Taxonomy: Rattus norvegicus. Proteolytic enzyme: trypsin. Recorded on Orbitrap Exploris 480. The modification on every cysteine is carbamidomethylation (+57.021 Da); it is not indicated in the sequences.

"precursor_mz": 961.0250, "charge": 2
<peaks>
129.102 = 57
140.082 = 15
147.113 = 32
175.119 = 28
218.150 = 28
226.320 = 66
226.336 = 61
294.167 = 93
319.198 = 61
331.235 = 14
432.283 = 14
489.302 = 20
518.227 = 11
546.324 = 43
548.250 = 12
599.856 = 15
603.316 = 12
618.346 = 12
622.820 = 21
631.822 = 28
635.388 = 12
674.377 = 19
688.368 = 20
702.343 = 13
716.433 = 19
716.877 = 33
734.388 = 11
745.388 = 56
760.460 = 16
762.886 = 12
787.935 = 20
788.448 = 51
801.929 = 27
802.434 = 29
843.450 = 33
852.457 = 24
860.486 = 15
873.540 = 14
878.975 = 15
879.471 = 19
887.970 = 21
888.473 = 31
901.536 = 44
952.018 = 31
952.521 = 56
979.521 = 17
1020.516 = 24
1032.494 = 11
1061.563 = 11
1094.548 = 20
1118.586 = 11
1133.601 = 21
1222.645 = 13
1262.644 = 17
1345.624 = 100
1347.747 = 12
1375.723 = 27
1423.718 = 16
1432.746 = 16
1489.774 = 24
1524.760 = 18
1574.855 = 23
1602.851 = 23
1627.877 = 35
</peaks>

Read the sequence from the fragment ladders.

The precursor is at m/z 961.0250, its charge is 2+, and its neutral mass is 1920.035 Da.

Here is the y series, read from the C-terminus and starting from water plus a proton (19.018):
y1 147.113: +128.095 = K
y2 218.150: +71.037 = A
y3 319.198: +101.048 = T
y4 432.283: +113.085 = L/I
y5 489.302: +57.019 = G
y6 546.324: +57.022 = G
y8 716.433: +170.109 = maybe A + V, or G + L/I; order not shown
y10 860.486: +144.053 = maybe G + S; order not shown
y11 1020.516: +160.030 = C(+57.02)
y12 1133.601: +113.085 = L/I
y? 1627.877: +494.276 = a gap, not read here
Delta (MH+ - last y): 293.17 = maybe H + R; order not shown

Stepping through the b ions from the N-terminus, beginning from a proton (1.007):
b2 294.167: +293.160 = maybe H + R; order not shown
b? 618.346: +324.179 = a gap, not read here
b? 788.448: +170.102 = maybe A + V, or G + L/I; order not shown
b? 901.536: +113.088 = L/I
b? 1061.563: +160.027 = C(+57.02)
b? 1118.586: +57.023 = G
b? 1262.644: +144.058 = maybe G + S; order not shown
b? 1375.723: +113.079 = L/I
b? 1432.746: +57.023 = G
b? 1489.774: +57.028 = G
b? 1602.851: +113.077 = L/I
Last b ion to whole peptide (MH+, less water): 300.18 = a gap, not read here

The complement of y 716.433 lies 87.03 from b 1118.586: S
The complement of y 716.433 lies 57.03 from b 1262.644: G

Sequence with mass gaps: <gap 293.160><gap 324.179><gap 170.102>LCGSGLGGLTAK. Any L could be I.

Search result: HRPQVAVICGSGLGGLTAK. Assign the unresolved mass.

293.160 = HR (calculated 293.160)
324.179 = PQV (calculated 324.180)
170.102 = AV (calculated 170.106)
Calculated mass 1920.036 Da; observed 1920.035 Da.

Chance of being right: 99%
Peak annotations: 147.11 -> y1, 218.15 -> y2, 319.20 -> y3, 432.28 -> y4, 489.30 -> y5, 546.32 -> y6, 716.43 -> y8, 860.49 -> y10, 1020.52 -> y11, 1133.60 -> y12, 1627.88 -> y17, 294.17 -> b2, 618.35 -> b5, 788.45 -> b7, 901.54 -> b8, 1061.56 -> b9, 1118.59 -> b10, 603.32 -> b11(2+), 1262.64 -> b12, 631.82 -> b12(2+), 1375.72 -> b13, 688.37 -> b13(2+), 1432.75 -> b14, 716.88 -> b14(2+), 1489.77 -> b15, 745.39 -> b15(2+), 1602.85 -> b16, 801.93 -> b16(2+), 852.46 -> b17(2+), 887.97 -> b18(2+), 129.10 -> y1-H2O, 843.45 -> y10-NH3, 622.82 -> b12-H2O(2+), 878.98 -> b18-H2O(2+), 879.47 -> b18-NH3(2+), 760.46 -> a7, 873.54 -> a8, 1574.86 -> a16, 952.02 -> p-H2O(2+), 952.52 -> p-NH3(2+), 802.43 -> b16(2+) iso1, 888.47 -> b18(2+) iso1